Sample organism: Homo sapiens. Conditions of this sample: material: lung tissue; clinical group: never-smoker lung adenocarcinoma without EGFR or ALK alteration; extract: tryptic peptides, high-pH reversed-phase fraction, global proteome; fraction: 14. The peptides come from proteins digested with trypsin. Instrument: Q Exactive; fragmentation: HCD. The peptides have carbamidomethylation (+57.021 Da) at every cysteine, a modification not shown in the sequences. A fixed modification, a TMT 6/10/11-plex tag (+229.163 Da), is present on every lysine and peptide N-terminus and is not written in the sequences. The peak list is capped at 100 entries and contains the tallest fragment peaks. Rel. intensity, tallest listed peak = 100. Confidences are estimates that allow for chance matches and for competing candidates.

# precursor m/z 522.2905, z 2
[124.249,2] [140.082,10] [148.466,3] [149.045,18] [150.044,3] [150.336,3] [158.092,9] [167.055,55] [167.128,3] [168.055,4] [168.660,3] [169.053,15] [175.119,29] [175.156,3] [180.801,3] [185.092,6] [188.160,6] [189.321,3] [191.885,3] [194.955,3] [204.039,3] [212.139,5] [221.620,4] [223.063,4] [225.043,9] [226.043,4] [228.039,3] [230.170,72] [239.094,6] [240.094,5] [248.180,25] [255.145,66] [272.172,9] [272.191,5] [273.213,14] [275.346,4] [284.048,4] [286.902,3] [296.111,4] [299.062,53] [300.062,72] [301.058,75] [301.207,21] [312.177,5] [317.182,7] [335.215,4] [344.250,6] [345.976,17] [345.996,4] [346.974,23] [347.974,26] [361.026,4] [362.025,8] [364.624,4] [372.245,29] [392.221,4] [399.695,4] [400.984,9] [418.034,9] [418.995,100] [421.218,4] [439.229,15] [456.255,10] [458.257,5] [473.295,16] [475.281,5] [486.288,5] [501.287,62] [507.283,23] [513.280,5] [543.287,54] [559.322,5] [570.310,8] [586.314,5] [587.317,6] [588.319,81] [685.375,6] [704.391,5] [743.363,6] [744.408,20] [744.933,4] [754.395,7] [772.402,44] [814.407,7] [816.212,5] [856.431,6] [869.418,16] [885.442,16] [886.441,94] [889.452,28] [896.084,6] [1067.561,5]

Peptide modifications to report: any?
No reportable modification.

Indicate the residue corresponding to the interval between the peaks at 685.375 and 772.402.
The gap equals 87.027 and corresponds to serine (S), which has a residue mass of 87.032.

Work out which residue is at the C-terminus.
The residue is arginine (R).

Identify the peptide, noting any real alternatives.
AAESPSPR (strong)

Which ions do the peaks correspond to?
175.119 is y1+, 272.172 is y2+, 456.255 is y4+, 543.287 is y5+, 743.363 is y7+, 301.207 is b1+, 372.245 is b2+, 501.287 is b3+, 588.319 is b4+, 685.375 is b5+, 772.402 is b6+, 158.092 is y1-NH3+, 255.145 is y2-NH3+, 439.229 is y4-NH3+, 570.310 is b4-H2O+, 754.395 is b6-H2O+, 273.213 is a1+, 344.250 is a2+, 473.295 is a3+, 744.408 is a6+, 513.280 is p-H2O++, 230.170 is whole tag

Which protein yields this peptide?
Uncharacterized protein KIAA1671 (KIAA1671, Q9BY89), residues 399 to 406.

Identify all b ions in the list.
b1, b2, b3, b4, b5 and b6.

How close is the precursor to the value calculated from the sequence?
Error +5.2 ppm vs. calculated m/z 522.2878.